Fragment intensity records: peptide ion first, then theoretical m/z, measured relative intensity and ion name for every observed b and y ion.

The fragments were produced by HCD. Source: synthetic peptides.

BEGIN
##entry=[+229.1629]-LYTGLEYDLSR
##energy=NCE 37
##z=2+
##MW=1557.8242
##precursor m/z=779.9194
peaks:
175.119; 53 y1 | 262.151; 9 y2 | 343.254; 57 b1 | 375.235; 100 y3 |
490.262; 7 y4 | 506.318; 28 b2 | 607.365; 15 b3 | 653.325; 24 y5 |
664.387; 30 b4 | 777.471; 29 b5 | 782.368; 5 y6 | 895.452; 4 y7 |
906.513; 36 b6 | 952.473; 15 y8 | 1053.521; 19 y9 | 1069.577; 5 b7 |
1184.604; 40 b8 | 1216.584; 33 y10 | 1297.688; 3 b9 | 1384.720; 8 b10
END

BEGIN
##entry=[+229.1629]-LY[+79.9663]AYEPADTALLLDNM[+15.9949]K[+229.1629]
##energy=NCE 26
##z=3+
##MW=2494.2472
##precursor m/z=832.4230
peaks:
319.181; 2 y3^2+ | 343.254; 1 b1 | 376.276; 23 y1 | 376.694; 3 y4^2+ |
433.236; 15 y5^2+ | 489.778; 13 y6^2+ | 523.311; 13 y2 | 546.320; 8 y7^2+ |
637.354; 30 y3 | 657.321; 6 b3 | 752.381; 82 y4 | 773.921; 6 y12^2+ |
820.384; 10 b4 | 865.465; 71 y5 | 949.427; 100 b5 | 978.549; 31 y6 |
1091.633; 13 y7 | 1117.517; 8 b7 | 1162.670; 3 y8 | 1232.544; 6 b8 |
1404.629; 4 b10 | 1517.713; 7 b11 | 1630.797; 2 b12
END

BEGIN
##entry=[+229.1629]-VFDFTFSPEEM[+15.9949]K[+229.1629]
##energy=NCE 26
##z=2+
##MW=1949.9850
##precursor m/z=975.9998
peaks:
329.239; 43 b1 | 376.276; 11 y1 | 476.307; 19 b2 | 523.311; 13 y2 |
591.334; 100 b3 | 652.354; 11 y3 | 738.402; 19 b4 | 839.450; 22 b5 |
878.449; 40 y5 | 965.481; 38 y6 | 986.518; 27 b6 | 1073.551; 44 b7 |
1112.550; 18 y7 | 1213.597; 16 y8 | 1299.646; 10 b9 | 1360.666; 55 y9 |
1428.688; 11 b10 | 1475.693; 13 y10 | 1622.761; 18 y11
END

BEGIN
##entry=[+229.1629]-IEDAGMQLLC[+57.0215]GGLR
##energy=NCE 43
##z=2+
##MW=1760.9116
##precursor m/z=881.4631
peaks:
175.119; 87 y1 | 343.254; 62 b1 | 345.224; 15 y3 | 402.246; 36 y4 |
472.297; 42 b2 | 562.277; 14 y5 | 587.324; 100 b3 | 658.361; 28 b4 |
675.361; 15 y6 | 715.382; 82 b5 | 788.445; 26 y7 | 846.423; 56 b6 |
916.503; 12 y8 | 974.481; 44 b7 | 1087.566; 16 b8 | 1104.565; 12 y10 |
1175.602; 58 y11 | 1587.807; 13 b13
END

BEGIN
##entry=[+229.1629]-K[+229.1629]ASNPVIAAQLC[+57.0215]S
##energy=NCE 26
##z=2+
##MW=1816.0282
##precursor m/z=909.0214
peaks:
266.081; 19 y2 | 379.165; 11 y3 | 507.223; 6 y4 | 528.334; 41 b6^2+ |
578.260; 4 y5 | 584.876; 55 b7^2+ | 587.428; 4 b1 | 620.395; 61 b8^2+ |
649.297; 4 y6 | 655.913; 60 b9^2+ | 658.465; 2 b2 | 719.943; 100 b10^2+ |
745.497; 2 b3 | 762.381; 2 y7 | 776.485; 36 b11^2+ | 856.500; 13 b12^2+ |
859.540; 12 b4 | 958.503; 2 y9 | 1055.661; 9 b6 | 1168.745; 13 b7 |
1239.782; 9 b8 | 1310.820; 8 b9 | 1438.878; 4 b10 | 1551.962; 1 b11
END

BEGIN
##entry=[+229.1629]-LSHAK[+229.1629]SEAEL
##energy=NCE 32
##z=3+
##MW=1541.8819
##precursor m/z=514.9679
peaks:
132.102; 35 y1 | 284.176; 59 b3^2+ | 319.695; 19 b4^2+ | 332.182; 8 y3 |
430.286; 24 b2 | 498.324; 78 b5^2+ | 541.840; 19 b6^2+ | 567.345; 24 b3 |
606.361; 92 b7^2+ | 641.880; 86 b8^2+ | 706.401; 100 b9^2+ | 905.514; 14 y6 |
976.551; 16 y7
END

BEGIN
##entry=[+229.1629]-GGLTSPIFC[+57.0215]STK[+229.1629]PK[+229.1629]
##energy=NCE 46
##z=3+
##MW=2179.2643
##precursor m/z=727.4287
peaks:
287.192; 14 b1 | 344.213; 44 b2 | 376.276; 26 y1 | 415.797; 1 y3^2+ |
457.297; 51 b3 | 466.321; 2 y4^2+ | 473.328; 100 y2 | 509.837; 2 y5^2+ |
558.345; 54 b4 | 589.852; 2 y6^2+ | 645.377; 72 b5 | 663.386; 2 y7^2+ |
742.430; 4 b6 | 830.586; 4 y3 | 854.479; 1 b12^2+ | 855.514; 19 b7 |
931.634; 2 y4 | 1002.582; 5 b8 | 1018.666; 3 y5 | 1162.613; 3 b9 |
1178.697; 4 y6 | 1249.645; 1 b10 | 1325.765; 3 y7 | 1535.902; 1 y9
END

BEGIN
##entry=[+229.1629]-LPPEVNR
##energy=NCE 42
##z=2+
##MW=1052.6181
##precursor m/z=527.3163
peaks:
175.119; 37 y1 | 289.162; 7 y2 | 307.666; 5 y5^2+ | 343.254; 76 b1 |
356.193; 6 y6^2+ | 388.230; 25 y3 | 440.307; 4 b2 | 614.326; 26 y5 |
666.402; 26 b4 | 711.378; 100 y6
END

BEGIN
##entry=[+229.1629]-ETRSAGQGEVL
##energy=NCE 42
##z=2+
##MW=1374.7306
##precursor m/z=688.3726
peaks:
132.102; 14 y1 | 231.170; 20 y2 | 359.213; 21 b1 | 416.230; 9 b6^2+ |
460.260; 7 b2 | 480.259; 13 b7^2+ | 508.770; 37 b8^2+ | 509.270; 17 y10^2+ |
573.291; 100 b9^2+ | 622.825; 12 b10^2+ | 703.394; 7 b4 | 831.452; 6 b6 |
1016.532; 7 b8 | 1017.532; 15 y10 | 1145.575; 19 b9
END

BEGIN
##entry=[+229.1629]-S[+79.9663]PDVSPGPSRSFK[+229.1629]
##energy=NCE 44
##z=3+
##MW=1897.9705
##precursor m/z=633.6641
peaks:
376.276; 100 y1 | 397.169; 46 b1 | 475.785; 7 y6^2+ | 523.344; 33 y2 |
552.822; 36 y8^2+ | 596.338; 20 y9^2+ | 609.248; 23 b3 | 610.376; 59 y3 |
645.872; 37 y10^2+ | 703.385; 6 y11^2+ | 751.912; 9 y12^2+ | 1007.584; 4 y7 |
1104.636; 13 y8 | 1191.668; 5 y9
END

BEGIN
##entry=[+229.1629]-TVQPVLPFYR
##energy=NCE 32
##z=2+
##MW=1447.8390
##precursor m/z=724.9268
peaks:
175.119; 42 y1 | 331.218; 53 b1 | 338.182; 5 y2 | 430.286; 49 b2 |
446.258; 2 y7^2+ | 485.251; 1 y3 | 558.345; 91 b3 | 582.303; 30 y4 |
655.398; 5 b4 | 695.388; 10 y5 | 754.466; 45 b5 | 794.456; 4 y6 |
867.550; 68 b6 | 891.509; 100 y7 | 1019.567; 44 y8 | 1111.671; 10 b8 |
1118.636; 41 y9 | 1274.735; 11 b9
END